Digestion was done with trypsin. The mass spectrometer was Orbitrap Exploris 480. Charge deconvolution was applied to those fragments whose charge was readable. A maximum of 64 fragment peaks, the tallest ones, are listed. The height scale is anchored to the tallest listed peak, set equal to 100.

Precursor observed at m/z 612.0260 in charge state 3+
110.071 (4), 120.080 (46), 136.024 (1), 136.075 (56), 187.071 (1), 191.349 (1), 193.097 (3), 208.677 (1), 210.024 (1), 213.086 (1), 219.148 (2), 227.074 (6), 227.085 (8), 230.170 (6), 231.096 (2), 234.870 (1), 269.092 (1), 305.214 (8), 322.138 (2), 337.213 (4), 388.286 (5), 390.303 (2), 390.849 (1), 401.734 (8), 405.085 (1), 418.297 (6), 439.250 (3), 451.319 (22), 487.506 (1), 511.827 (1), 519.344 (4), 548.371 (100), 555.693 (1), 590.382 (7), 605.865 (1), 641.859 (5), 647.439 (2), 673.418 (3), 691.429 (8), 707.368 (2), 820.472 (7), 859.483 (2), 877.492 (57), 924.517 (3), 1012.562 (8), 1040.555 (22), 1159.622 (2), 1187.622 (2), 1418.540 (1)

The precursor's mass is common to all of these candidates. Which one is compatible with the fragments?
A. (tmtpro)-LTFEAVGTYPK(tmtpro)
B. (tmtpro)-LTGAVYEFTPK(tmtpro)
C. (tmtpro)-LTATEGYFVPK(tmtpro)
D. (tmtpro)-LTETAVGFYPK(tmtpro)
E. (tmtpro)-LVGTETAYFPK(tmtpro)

(tmtpro)-LTATEGYFVPK(tmtpro), option C. In terms of matched b and y ions, the counts are 4 for A, 4 for B, 11 for C, 5 for D and 4 for E.

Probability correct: 99%
What each peak is: 451.319 (y1 +K(tmtpro)); 548.371 (y2 +P); 647.439 (y3 +V); 418.297 (b1 +(tmtpro)-L); 519.344 (b2 +T); 590.382 (b3 +A); 691.429 (b4 +T); 820.472 (b5 +E); 877.492 (b6 +G); 1040.555 (b7 +Y); 1187.622 (b8 +F); 673.418 (b4-H2O); 859.483 (b6-H2O); 390.303 (a1); 1012.562 (a7); 1159.622 (a8); 187.071 (int EG); 213.086 (int TE-H2O); 231.096 (int TE); 120.080 (immonium F); 136.075 (immonium Y); 305.214 (tag ion)